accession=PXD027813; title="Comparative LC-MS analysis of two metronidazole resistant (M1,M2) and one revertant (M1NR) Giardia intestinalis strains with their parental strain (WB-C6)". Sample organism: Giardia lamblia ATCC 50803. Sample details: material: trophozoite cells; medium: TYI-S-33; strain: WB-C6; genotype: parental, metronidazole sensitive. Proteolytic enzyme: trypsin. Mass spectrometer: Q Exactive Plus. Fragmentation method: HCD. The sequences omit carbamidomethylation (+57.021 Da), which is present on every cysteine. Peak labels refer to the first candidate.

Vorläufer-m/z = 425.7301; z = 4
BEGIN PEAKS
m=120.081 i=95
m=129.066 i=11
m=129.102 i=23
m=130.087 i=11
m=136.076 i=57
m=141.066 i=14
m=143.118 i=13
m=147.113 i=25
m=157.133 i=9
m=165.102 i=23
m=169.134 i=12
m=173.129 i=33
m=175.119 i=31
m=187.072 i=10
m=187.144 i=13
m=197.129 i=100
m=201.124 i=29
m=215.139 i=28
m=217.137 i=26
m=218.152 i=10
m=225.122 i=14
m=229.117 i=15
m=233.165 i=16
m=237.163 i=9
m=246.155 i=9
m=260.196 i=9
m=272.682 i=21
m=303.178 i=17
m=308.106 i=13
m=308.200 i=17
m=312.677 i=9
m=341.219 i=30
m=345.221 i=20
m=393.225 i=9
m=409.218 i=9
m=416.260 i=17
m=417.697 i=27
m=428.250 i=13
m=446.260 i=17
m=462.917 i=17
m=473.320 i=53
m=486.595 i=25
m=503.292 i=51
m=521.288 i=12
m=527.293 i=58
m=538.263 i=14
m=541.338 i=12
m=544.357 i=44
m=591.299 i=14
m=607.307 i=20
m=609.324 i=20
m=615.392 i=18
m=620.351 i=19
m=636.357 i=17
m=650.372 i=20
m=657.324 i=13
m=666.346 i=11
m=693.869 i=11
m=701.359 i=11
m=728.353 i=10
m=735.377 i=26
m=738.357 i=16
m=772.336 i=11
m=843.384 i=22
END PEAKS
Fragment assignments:
y1: 147.113
y4: 473.320
y4²⁺: 237.163
y5: 544.357
y5²⁺: 272.682
y6: 615.392
y6²⁺: 308.200
y11²⁺: 636.357
y12²⁺: 693.869
y12³⁺: 462.917
y13³⁺: 486.595
y1-H2O: 129.102
y1-NH3: 130.087
b2-H2O: 225.122
a2: 215.139
Best candidate: ELADLREEEAAGLRK (confidence 0.99)
Calculated mass: 1698.8901 Da | Error: +0.7 ppm | Intensity explained: 24% | Bond coverage: 7 of 14 | From protein: Axoneme-associated protein GASP-180 (GL50803_0016745, A8BBT5) | Position in protein: 584-598 | Precursor neutral mass: 1698.891 Da | Residues the ladder does not order: E1-L2, L5-E9, G12-R14